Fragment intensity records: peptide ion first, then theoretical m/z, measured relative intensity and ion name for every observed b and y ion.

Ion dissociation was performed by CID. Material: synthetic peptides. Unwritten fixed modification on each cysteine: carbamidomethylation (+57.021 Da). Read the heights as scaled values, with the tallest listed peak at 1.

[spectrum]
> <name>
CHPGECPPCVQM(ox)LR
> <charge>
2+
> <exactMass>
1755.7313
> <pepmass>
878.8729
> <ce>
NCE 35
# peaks
730.328|1.000 [y12²⁺] 1016.502|0.390 [y8] 1459.649|0.360 [y12]
838.297|0.250 [b7] 741.244|0.190 [b6] 298.097|0.160 [b2]
1176.532|0.110 [y9] 581.214|0.060 [b5] 1362.596|0.050 [y11]
798.858|0.040 [y13²⁺] 563.297|0.030 [y4] 919.449|0.030 [y7]
1194.449|0.030 [b10] 1305.575|0.030 [y10] 588.770|0.020 [y9²⁺]
597.728|0.020 [b10²⁺] 653.291|0.020 [y10²⁺] 1582.627|0.020 [b13]
395.150|0.010 [b3] 435.238|0.010 [y3] 452.171|0.010 [b4]
662.365|0.010 [y5] 791.817|0.010 [b13²⁺]

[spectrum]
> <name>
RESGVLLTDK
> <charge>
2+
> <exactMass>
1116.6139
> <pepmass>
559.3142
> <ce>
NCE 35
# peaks
755.441|1.000 [b7] 642.357|0.820 [b6] 971.516|0.810 [b9]
363.187|0.480 [y3] 856.489|0.470 [b8] 529.273|0.400 [b5]
262.140|0.300 [y2] 476.271|0.240 [y4] 589.356|0.150 [y5]
428.748|0.060 [b8²⁺] 832.477|0.060 [y8] 961.520|0.060 [y9]
286.151|0.030 [b2] 373.183|0.020 [b3] 378.224|0.020 [b7²⁺]
430.204|0.020 [b4] 745.445|0.020 [y7] 486.261|0.010 [b9²⁺]

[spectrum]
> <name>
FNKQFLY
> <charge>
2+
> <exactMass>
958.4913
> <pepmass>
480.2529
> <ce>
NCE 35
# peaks
778.425|1.000 [b6] 182.081|0.800 [y1] 698.387|0.450 [y5]
295.165|0.370 [y2] 389.716|0.250 [b6²⁺] 665.341|0.240 [b5]
262.119|0.180 [b2] 390.214|0.140 [b3] 812.430|0.100 [y6]
518.272|0.060 [b4] 570.292|0.040 [y4] 442.234|0.030 [y3]